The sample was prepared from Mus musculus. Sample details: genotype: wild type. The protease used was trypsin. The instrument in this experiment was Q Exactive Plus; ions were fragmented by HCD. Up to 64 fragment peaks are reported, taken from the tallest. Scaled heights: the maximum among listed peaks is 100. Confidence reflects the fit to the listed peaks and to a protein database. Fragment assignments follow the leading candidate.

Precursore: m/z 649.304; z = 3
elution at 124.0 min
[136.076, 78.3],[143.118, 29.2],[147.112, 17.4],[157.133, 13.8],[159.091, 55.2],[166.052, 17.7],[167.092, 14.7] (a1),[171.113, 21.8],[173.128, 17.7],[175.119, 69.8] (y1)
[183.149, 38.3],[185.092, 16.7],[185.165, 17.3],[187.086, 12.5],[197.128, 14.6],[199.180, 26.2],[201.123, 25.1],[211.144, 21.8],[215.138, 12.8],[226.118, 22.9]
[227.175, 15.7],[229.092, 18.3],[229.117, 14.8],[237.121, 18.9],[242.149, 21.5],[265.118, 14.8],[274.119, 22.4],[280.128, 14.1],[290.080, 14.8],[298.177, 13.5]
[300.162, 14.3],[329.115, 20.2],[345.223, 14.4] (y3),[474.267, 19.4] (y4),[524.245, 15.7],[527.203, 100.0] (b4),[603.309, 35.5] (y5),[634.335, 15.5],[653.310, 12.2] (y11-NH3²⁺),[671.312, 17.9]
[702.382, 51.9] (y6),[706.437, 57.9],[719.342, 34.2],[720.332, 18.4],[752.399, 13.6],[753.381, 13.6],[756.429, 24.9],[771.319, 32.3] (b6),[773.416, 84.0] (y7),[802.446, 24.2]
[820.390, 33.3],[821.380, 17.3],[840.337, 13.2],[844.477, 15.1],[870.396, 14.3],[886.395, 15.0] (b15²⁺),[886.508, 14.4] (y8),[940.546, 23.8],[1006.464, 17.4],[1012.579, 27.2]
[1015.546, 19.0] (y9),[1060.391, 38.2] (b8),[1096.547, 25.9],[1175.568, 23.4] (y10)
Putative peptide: [Carbamidomethyl]-HSMNPFC[Carbamidomethyl]EIAVEEAVR
How sure: low
Not ruled out: H[Carbamidomethyl]SMNPFC[Carbamidomethyl]EIAVEEAVR (very low)
The peaks do not settle the modification site.
Observed mass: 1944.890 Da